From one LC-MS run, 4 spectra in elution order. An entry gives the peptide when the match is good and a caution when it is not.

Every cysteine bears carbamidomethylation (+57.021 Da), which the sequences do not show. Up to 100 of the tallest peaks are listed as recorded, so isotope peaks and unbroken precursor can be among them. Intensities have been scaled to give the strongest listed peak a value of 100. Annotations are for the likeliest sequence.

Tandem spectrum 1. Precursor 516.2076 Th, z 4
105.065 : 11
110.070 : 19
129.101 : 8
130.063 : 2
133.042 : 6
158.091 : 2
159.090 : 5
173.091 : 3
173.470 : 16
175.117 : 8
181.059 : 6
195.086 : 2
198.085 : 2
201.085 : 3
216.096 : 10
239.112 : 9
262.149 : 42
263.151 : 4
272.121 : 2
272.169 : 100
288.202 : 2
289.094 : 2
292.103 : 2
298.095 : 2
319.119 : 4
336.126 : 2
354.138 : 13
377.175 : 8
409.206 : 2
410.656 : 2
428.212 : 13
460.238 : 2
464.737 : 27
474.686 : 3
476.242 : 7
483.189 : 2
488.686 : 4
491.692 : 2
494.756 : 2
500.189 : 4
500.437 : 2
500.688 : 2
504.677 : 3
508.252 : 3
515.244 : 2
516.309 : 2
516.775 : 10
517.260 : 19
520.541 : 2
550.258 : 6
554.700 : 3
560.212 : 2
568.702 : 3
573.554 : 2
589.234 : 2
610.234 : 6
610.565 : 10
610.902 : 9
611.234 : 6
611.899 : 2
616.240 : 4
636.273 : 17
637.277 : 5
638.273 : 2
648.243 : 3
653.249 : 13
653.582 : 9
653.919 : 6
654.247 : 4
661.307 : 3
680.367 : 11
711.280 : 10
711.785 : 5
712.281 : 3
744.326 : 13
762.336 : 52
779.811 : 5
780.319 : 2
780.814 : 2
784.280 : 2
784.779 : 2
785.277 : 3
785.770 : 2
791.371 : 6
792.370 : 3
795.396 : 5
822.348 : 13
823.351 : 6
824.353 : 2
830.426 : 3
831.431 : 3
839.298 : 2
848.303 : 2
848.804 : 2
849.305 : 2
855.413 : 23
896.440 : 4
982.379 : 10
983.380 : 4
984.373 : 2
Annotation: {"175.117": "y1", "262.149": "y2", "377.175": "y3", "476.242": "y4", "636.273": "y5", "822.348": "y6", "982.379": "y7", "491.692": "y7^2+", "711.280": "y12^2+", "779.811": "y13^2+", "573.554": "y14^3+", "616.240": "y15^3+", "216.096": "b2", "158.091": "y1-NH3", "198.085": "b2-H2O", "784.779": "b13-H2O^2+", "785.277": "b13-NH3^2+", "110.070": "imm(H)", "133.042": "imm(C(cam))", "159.090": "imm(W)", "263.151": "y2 isotope", "637.277": "y5 isotope", "711.785": "y12^2+ isotope", "712.281": "y12^2+ 2nd isotope", "780.319": "y13^2+ isotope", "780.814": "y13^2+ 2nd isotope", "823.351": "y6 isotope", "824.353": "y6 2nd isotope", "983.380": "y7 isotope"}
Suggested sequence: SQQCHGSTGHCWCVDSR [99%]

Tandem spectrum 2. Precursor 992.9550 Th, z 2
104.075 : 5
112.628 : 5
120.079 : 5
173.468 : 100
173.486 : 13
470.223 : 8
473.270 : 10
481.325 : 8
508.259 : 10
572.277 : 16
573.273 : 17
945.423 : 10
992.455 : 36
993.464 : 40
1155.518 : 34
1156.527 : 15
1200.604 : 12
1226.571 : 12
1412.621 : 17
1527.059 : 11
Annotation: {"572.277": "y5", "1155.518": "y11", "1226.571": "y12", "1412.621": "y14", "573.273": "b5", "1156.527": "y11 isotope"}
Suggested sequence: MLEQAGEAPESQAAPGNER [60%]

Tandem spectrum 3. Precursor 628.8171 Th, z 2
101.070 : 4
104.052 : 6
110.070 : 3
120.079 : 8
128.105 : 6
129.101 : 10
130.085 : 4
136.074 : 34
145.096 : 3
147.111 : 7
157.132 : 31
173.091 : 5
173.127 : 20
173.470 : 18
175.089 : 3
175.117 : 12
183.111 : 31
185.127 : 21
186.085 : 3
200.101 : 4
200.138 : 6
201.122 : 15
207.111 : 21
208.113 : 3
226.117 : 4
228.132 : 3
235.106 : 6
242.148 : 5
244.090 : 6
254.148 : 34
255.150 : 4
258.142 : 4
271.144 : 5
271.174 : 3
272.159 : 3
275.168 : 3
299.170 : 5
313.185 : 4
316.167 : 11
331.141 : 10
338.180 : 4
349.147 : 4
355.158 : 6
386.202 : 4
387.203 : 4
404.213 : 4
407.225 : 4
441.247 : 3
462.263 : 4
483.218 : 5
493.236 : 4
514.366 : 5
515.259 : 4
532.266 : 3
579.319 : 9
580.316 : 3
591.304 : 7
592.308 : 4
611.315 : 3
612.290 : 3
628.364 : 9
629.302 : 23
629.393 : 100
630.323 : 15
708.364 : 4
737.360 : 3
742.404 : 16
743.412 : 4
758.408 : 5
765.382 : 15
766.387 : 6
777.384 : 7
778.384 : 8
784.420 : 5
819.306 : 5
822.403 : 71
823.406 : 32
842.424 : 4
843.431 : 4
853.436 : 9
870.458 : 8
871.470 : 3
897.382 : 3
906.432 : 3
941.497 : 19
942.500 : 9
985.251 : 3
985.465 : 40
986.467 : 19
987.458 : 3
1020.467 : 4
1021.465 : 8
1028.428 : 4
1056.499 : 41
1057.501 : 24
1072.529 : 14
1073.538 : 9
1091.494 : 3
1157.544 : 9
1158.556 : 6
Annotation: {"175.117": "y1", "338.180": "y2", "579.319": "y4", "708.364": "y5", "765.382": "y6", "822.403": "y7", "985.465": "y8", "493.236": "y8^2+", "1056.499": "y9", "1157.544": "y10", "201.122": "b2", "272.159": "b3", "183.111": "b2-H2O", "254.148": "b3-H2O", "173.127": "a2", "145.096": "internal-TA-CO", "173.091": "internal-TA", "242.148": "internal-LQ", "244.090": "internal-GGE", "101.070": "imm(Q)", "136.074": "imm(Y)", "255.150": "b3-H2O isotope", "766.387": "y6 isotope", "823.406": "y7 isotope", "986.467": "y8 isotope", "1057.501": "y9 isotope", "1158.556": "y10 isotope"}
Suggested sequence: VTAYGGELQYR [99%]
Probable co-eluting peptide: YANEWETSVR, 2+, precursor 627.79. Ions: b2 235.106, b3 349.147, y4 462.263, y5 591.304, y6 777.384, y8 1020.467

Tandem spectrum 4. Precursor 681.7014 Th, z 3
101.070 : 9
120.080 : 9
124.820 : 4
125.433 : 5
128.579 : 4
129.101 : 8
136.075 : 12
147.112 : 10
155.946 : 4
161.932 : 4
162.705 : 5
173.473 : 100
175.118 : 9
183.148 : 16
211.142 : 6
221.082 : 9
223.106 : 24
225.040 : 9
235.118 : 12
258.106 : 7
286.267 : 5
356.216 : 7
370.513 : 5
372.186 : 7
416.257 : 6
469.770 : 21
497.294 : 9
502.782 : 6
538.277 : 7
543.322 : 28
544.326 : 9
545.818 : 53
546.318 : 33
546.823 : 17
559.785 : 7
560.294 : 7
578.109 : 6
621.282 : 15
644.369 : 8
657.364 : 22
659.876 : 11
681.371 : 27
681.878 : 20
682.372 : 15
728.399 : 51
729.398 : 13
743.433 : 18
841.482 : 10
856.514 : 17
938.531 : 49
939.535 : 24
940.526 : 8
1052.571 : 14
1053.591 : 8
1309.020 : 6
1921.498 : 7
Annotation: {"175.118": "y1", "543.322": "y5", "657.364": "y6", "728.399": "y7", "841.482": "y8", "938.531": "y9", "469.770": "y9^2+", "1052.571": "y10", "621.282": "b5", "223.106": "a2", "356.216": "internal-ELI", "372.186": "internal-ASVN", "101.070": "imm(Q)", "136.075": "imm(Y)", "544.326": "y5 isotope", "729.398": "y7 isotope", "939.535": "y9 isotope"}
Suggested sequence: SYQELIASVNPIANPLASR [90%]

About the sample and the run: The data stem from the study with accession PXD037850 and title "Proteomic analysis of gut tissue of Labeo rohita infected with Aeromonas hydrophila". Sampled organism(s): Labeo rohita. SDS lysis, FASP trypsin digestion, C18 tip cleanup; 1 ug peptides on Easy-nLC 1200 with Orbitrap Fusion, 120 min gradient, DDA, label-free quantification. The sample: material: intestine tissue; treatment: vehicle (PBS injection); time: 48 hours post infection. Digestion protease: trypsin. Instrument: Orbitrap Fusion; fragmentation: HCD.